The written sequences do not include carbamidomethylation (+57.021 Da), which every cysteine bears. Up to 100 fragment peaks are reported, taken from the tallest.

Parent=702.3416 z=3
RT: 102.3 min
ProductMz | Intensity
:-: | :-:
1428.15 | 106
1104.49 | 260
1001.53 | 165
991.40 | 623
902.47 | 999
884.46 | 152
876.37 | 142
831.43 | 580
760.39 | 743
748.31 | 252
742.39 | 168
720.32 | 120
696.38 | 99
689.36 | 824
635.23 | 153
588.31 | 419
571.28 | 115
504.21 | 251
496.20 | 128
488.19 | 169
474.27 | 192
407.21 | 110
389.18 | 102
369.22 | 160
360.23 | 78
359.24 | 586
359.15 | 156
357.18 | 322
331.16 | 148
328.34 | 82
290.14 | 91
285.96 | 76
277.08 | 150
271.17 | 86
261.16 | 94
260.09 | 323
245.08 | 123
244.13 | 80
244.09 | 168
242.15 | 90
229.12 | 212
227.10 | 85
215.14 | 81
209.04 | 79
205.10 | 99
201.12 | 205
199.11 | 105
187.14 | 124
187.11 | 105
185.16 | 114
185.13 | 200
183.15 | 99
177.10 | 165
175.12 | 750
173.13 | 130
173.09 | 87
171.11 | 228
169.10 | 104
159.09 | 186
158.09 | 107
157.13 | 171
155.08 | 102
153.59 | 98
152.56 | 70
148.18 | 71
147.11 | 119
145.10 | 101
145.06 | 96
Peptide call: SGDVEM(+15.99)LQDLVAAATNDALR
Probability correct: 99%
PTMs: oxidation on M6
Formula: C86H145N25O34S
Theoretical neutral mass: 2104.0106 Da
Bond coverage: 17 of 19
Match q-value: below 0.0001
Protein: Nucleoid-associated protein NITMOv2_0205 (ybaB, A0A0K2G6T8)
Location: 65-84
What each peak is:
  902.47 y9
  689.36 y6
  175.12 y1
  760.39 y7
  991.40 b9
  359.24 y3
  831.43 y8
  588.31 y5
  260.09 b3
  357.18 int(LQD)
  1104.49 b10
  748.31 b7
  504.21 int(M(+15.99)LQD)
  171.11 int(VA)
  229.12 int(VE)
  201.12 int(VE-CO)
  185.13 int(AL)
  474.27 y4
  157.13 int(AL-CO)
  488.19 b5
  742.39 y7-H2O
  244.09 int(QD)
  1001.53 y10
  359.15 b4
  635.23 b6
  884.46 y9-H2O
  277.08 int(EM(+15.99))
  331.16 a4
  876.37 b8
  720.32 a7
  571.28 y5-NH3
  407.21 y8-H2O++
  158.09 y1-NH3
  389.18 int(M(+15.99)LQ)
  155.08 int(AT-H2O)
  145.10 int(AT-CO)
  145.06 b2
  242.15 int(LQ)
  173.09 int(AT)
  271.17 y2-NH3

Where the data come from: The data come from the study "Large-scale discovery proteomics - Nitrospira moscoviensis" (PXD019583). Species of origin: Nitrospira moscoviensis. Sample conditions: run type: fraction series; strain: M-1; genome: NZ_CP011801.1; material: cells; medium: NOB mineral salts medium with nitrite; setting: membrane bioreactor, steady state; extract: soluble protein fraction, high pH reversed-phase fractionated; fraction: high pH fraction 6. The proteins underwent trypsin digestion. Instrument | Q Exactive.